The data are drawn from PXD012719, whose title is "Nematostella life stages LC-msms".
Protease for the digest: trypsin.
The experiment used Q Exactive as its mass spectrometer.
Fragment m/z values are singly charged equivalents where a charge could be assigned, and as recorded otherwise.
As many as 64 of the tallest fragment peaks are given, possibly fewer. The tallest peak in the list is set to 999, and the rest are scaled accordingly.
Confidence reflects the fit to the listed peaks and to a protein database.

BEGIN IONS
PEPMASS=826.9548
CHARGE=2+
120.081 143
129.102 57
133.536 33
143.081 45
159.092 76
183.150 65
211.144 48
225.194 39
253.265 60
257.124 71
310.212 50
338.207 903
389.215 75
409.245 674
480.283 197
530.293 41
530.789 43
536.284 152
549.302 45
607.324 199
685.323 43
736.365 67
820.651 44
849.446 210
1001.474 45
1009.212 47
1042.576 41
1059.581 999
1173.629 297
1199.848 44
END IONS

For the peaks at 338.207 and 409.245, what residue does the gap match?
The spacing of 71.038 matches alanine (A), whose residue mass is 71.037.

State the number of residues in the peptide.
16 amino acid residues.

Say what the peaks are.
389.215 -> y4 | 536.284 -> y5 +F | 607.324 -> y6 +A | 736.365 -> y7 +E | 849.446 -> y8 +L | 1059.581 -> y10 +PI | 530.293 -> y10²⁺ | 1173.629 -> y11 +N | 338.207 -> b3 +(pyro)-QLL | 409.245 -> b4 +A | 480.283 -> b5 +A | 129.102 -> y1-H2O | 310.212 -> a3 | 143.081 -> int. AA | 183.150 -> int. PI-CO | 211.144 -> int. PI | 257.124 -> int. AAN | 120.081 -> immonium F

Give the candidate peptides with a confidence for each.
(pyro)-QLLAANPILEAFGNAK (almost certain, 99%)

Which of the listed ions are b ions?
b3, b4 and b5.